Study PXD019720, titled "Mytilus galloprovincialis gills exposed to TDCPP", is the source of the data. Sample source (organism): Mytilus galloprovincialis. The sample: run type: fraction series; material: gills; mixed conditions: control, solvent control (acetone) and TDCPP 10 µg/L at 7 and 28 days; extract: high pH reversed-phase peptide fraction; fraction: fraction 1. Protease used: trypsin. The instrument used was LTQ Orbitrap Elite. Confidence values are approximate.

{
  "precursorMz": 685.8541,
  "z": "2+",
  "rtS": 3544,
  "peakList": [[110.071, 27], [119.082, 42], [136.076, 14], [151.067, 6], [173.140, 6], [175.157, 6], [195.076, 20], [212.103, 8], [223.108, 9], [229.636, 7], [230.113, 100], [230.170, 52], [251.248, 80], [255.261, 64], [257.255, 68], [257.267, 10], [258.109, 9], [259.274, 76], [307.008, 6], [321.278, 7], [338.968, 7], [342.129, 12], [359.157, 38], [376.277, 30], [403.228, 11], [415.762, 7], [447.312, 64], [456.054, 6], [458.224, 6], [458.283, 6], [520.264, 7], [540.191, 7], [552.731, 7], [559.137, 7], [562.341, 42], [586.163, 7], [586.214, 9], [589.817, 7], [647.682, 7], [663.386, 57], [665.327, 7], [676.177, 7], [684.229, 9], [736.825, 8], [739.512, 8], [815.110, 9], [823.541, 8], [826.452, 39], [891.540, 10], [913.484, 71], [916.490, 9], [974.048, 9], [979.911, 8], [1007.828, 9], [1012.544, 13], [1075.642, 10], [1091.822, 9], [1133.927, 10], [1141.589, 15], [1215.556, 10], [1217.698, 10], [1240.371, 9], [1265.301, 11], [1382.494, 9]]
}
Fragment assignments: 136.076 (imm Y), 212.103 (b(2)-H2O), 230.113 (b(2)), 230.170 (tag ion), 342.129 (b(3)-NH3), 359.157 (b(3)), 376.277 (y(1)), 447.312 (y(2)), 458.224 (b(4)), 562.341 (y(3)), 663.386 (y(4)), 826.452 (y(5)), 913.484 (y(6)), 1012.544 (y(7)), 1141.589 (y(8))
Proposed peptide: TQEVSYTDAK(+229.16)
Certainty: near certain
Mods: a TMT 6/10/11-plex tag on K10 | Monoisotopic mass: 1369.6928 Da | Mass error: +0.6 ppm | Share of listed intensity explained: 44% | Source protein: Glycogen synthase kinase 3 beta (MGAL_10B067063, A0A8B6CP94) | Position in protein: 49-58 | Neutral mass: 1369.694 Da